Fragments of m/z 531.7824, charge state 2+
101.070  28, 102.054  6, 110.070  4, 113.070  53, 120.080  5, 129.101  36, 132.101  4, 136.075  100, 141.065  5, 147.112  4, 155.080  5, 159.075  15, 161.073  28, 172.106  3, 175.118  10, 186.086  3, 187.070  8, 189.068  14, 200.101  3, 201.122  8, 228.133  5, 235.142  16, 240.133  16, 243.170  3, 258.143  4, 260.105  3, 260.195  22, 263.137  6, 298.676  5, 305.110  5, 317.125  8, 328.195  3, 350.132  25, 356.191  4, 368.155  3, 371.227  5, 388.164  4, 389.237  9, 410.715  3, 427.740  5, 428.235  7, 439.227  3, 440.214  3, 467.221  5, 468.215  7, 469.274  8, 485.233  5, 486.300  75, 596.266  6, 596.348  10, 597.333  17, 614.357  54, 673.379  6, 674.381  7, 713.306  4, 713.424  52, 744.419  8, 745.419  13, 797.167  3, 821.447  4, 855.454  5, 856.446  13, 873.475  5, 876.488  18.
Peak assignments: [(175.12, "y1 +R"), (486.30, "y4 +PTL"), (614.36, "y5 +Q"), (713.42, "y6 +V"), (876.49, "y7 +Y"), (187.07, "b2 +DA"), (350.13, "b3 +Y"), (469.27, "y4-NH3"), (235.14, "y4-NH3++"), (596.35, "y5-H2O"), (597.33, "y5-NH3"), (298.68, "y5-H2O++"), (159.08, "a2"), (228.13, "internal VQ"), (263.14, "internal YV"), (101.07, "immonium Q"), (136.08, "immonium Y")]
Possible sequences:
1. DAYVQPTLR (confidence 99%)
Modified residues: none; Theoretical neutral mass: 1061.5506 Da; Precursor error: -0.3 ppm; Intensity explained: 54%; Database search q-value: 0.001; Protein's organism: Blautia producta; Order not fixed by the main ion series: D1-A2, P6-L8

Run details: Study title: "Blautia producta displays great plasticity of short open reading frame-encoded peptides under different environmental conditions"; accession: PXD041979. The analysed material came from Blautia producta ATCC 27340 = DSM 2950. Sample details: strain: DSM 2950; genome: CP039126; material: cells; time: exponential phase; medium: YCFA; extract: low-molecular-weight fraction, basic depletion (ACN/TEAB). Digestion: trypsin. Fragmentation method: HCD.